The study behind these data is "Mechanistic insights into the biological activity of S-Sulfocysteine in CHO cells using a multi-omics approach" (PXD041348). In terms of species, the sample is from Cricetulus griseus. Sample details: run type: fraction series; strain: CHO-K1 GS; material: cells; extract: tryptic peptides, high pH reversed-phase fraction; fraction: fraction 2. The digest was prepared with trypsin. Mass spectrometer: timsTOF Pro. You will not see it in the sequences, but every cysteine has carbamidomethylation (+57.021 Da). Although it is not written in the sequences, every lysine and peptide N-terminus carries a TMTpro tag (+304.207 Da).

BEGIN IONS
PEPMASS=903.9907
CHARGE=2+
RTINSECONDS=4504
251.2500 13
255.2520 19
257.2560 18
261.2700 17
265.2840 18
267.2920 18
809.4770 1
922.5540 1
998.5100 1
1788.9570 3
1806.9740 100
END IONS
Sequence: YSQSDLEQTK
Match probability: 60%
Measured neutral mass: 1805.967 Da
Interpreted peaks: [(1806.9740, "prec"), (998.5100, "b6"), (922.5540, "y5"), (809.4770, "y4")]